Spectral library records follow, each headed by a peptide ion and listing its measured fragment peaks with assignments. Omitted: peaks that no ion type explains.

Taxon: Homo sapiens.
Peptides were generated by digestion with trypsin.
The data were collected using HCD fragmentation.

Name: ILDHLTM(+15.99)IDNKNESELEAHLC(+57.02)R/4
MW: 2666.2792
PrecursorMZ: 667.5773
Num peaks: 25
110.071 999 immonium H
175.119 574 y1
199.181 518 a2
293.149 293 y4^2+
328.668 324 y5^2+
335.150 155 y2
366.177 212 LDH internal
448.233 407 y3
449.732 157 y7^2+
451.269 110 a4
479.263 159 b4
533.923 168 y13^3+
557.769 175 y9^2+
585.291 467 y4
656.330 545 y5
679.312 330 y11^2+
785.372 458 y6
840.430 193 b7
898.457 248 y7
1038.470 99 y17^2+
1068.532 149 b9
1114.531 193 y9
1182.580 80 b10
1243.581 58 y10
1357.619 96 y11
How sure: 0.99

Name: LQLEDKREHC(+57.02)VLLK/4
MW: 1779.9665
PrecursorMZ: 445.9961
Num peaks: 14
129.101 999 y1-H2O
130.085 362 y1-NH3
147.112 522 y1
242.149 154 b2
260.195 142 y2
373.278 49 y3
394.895 87 y9^3+
513.945 152 y12^3+
591.839 139 y9^2+
696.336 156 b11-NH3^2+
704.856 50 b11^2+
713.872 130 y11^2+
898.472 17 y7
1036.560 12 y8-H2O
How sure: 0.99